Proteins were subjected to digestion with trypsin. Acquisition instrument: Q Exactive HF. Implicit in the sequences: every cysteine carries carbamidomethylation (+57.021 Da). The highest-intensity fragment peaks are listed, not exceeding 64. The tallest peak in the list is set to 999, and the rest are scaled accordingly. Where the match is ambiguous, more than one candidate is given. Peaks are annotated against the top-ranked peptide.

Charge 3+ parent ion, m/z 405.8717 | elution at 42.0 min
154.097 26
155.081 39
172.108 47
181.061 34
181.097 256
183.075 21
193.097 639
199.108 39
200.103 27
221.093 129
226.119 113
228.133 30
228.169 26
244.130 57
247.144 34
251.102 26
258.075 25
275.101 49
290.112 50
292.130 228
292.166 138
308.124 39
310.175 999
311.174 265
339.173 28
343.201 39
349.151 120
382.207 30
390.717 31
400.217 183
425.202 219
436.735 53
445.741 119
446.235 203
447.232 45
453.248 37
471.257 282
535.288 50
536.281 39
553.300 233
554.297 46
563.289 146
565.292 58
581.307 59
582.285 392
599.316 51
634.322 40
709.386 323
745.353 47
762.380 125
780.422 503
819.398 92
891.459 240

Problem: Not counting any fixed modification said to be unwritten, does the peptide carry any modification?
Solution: Negative.

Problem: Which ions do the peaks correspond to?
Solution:
y2 +YK	310.175
y3 +D	425.202
y4 +K	553.300
y6 +GV	709.386
y7 +A	780.422
y7²⁺	390.717
y9²⁺ +YQ	536.281
b3 +SGY	308.124
y2-H2O	292.166
y4-H2O	535.288
y7-NH3²⁺	382.207
y8-NH3	891.459
y8-H2O²⁺	445.741
y8-NH3²⁺	446.235
b3-H2O	290.112
internal-QA-CO	172.108
internal-GY-CO	193.097
internal-QA	200.103
internal-GY	221.093
internal-AGV	228.133
internal-VK	228.169
internal-KD	244.130
internal-YQ	292.130
internal-GYQ	349.151
internal-GVKD	400.217

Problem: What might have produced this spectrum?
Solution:
1) SGYQAGVKDYK | almost certain